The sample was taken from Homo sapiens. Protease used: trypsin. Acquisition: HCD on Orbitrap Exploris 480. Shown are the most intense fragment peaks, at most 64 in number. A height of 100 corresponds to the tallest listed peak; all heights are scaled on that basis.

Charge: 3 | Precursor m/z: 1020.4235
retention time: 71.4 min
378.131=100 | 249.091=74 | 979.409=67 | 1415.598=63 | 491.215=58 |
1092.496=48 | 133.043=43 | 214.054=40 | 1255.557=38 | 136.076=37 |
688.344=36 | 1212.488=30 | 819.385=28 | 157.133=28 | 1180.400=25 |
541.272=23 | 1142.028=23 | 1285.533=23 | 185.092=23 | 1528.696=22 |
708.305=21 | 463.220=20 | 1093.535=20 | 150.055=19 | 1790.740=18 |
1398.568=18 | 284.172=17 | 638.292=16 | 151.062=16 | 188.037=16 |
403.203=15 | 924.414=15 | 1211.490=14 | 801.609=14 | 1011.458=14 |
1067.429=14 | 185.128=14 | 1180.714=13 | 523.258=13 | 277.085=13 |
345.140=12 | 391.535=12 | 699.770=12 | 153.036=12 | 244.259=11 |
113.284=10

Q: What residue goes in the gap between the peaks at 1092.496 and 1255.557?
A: The residue mass of tyrosine (Y) is 163.063, which matches the gap of 163.061.

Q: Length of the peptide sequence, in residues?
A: 23 residues in total.

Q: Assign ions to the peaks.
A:
378.131 → b3
249.091 → b2
979.409 → y7
1415.598 → y10
491.215 → b4
1092.496 → y8
133.043 → immonium C(cam)
1255.557 → y9
136.076 → immonium Y
688.344 → y5
819.385 → y6
541.272 → y4
185.092 → b2-CH4SO
1528.696 → y11
708.305 → y10++
463.220 → a4
1398.568 → y10-NH3
284.172 → y2
638.292 → b5
1211.490 → y18++
1067.429 → y16++
523.258 → y4-H2O
277.085 → int. M[+15.9949]E
345.140 → int. QTD

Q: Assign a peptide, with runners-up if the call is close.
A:
  TM[+15.9949]ELFC[+57.0215]QTDQTC[+57.0215]IC[+57.0215]YLC[+57.0215]MFQEHK 0.99

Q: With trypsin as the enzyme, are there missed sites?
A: No missed cleavages.